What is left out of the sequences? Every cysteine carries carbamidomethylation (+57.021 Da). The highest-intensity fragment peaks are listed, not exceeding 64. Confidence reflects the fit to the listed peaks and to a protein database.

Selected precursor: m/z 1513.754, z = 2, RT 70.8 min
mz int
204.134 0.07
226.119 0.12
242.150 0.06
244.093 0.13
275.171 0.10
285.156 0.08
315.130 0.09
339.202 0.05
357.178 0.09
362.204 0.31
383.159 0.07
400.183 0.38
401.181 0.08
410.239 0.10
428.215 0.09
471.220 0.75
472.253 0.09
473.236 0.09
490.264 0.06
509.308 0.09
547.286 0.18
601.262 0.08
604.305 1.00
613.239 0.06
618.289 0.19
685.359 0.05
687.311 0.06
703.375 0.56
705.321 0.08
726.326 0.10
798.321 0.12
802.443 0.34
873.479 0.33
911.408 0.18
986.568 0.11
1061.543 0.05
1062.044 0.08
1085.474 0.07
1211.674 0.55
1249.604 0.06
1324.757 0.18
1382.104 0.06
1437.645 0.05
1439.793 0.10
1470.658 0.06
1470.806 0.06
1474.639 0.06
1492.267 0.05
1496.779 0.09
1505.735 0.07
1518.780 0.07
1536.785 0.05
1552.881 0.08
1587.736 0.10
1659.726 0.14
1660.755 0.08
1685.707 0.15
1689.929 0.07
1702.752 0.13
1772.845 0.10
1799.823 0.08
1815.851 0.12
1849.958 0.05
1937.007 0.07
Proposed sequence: [Carbamyl]-LQDAFSSIGQSCHLDLPQIAVVGGQSAGK, 99%
Molecular formula: C129H208N38O44S
Matched intensity: 80%
Bonds covered: 23 of 28
Protein match: Dynamin-2 (DNM2, P50570)
Position in protein: 16-44
Neutral mass: 3025.493 Da
Order taken from the database: L1-Q2, S7-I8, G9-Q10, P17-Q18, G28-K29
Matched peaks: y2 = 204.134, int PQ = 226.119, int QI = 242.150, int QD = 244.093, y3 = 275.171, b2 = 285.156, int QDA = 315.130, int LPQ = 339.202, y4 = 362.204, b3-NH3 = 383.159, b3 = 400.183, int PQIA = 410.239, b4 = 471.220, y5-H2O = 472.253, y5-NH3 = 473.236, y5 = 490.264, int PQIAV = 509.308, y6 = 547.286, b5-NH3 = 601.262, y7 = 604.305, b5 = 618.289, y8-H2O = 685.359, b6-H2O = 687.311, y8 = 703.375, b6 = 705.321, y9 = 802.443, y10 = 873.479, y11 = 986.568, y21(2+) = 1061.543, y21(2+)+i = 1062.044, y13 = 1211.674, y14 = 1324.757, y15 = 1439.793, b13 = 1474.639, y16 = 1552.881, b14 = 1587.736, b15-NH3 = 1685.707, y17 = 1689.929, b15 = 1702.752, b16 = 1815.851, y18 = 1849.958, y19 = 1937.007

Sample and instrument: In terms of species, the sample is from Homo sapiens. Conditions of this sample: clinical group: histologically normal; time: adult; material: CD4+ T cells; extract: basic reversed-phase peptide fractionation; method: basic reversed-phase fractionation, LTQ Orbitrap Elite; fraction: 01. Proteolysis: trypsin. Fragmentation | HCD.